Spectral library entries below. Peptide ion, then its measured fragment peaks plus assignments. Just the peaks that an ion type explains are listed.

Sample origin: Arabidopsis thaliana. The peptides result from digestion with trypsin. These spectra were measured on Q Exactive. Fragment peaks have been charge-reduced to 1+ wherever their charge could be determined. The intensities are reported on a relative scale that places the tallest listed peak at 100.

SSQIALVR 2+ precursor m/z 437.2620
147.076 ... 7% = a2; 157.061 ... 5% = b2-H2O; 157.133 ... 4% = int. IA-CO; 158.092 ... 2% = y1-NH3; 175.071 ... 3% = b2; 175.119 ... 15% = y1; 185.128 ... 4% = int. IA; 216.097 ... 5% = int. SQ; 274.187 ... 8% = y2; 387.271 ... 14% = y3;
458.308 ... 100% = y4; 571.392 ... 71% = y5; 682.422 ... 9% = y6-NH3; 699.450 ... 37% = y6; 768.470 ... 4% = y7-H2O
ID confidence: 0.99

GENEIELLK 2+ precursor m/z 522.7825
130.086 ... 15% = y1-NH3; 147.113 ... 21% = y1; 159.076 ... 51% = a2; 187.071 ... 26% = b2; 243.134 ... 9% = int. EI; 260.197 ... 17% = y2; 356.217 ... 8% = int. IEL; 373.280 ... 16% = y3; 484.315 ... 10% = y4-H2O; 502.323 ... 63% = y4;
513.775 ... 9% = precursor-H2O++; 615.407 ... 74% = y5; 744.449 ... 28% = y6; 841.468 ... 20% = y7-NH3; 858.490 ... 100% = y7
ID confidence: 0.99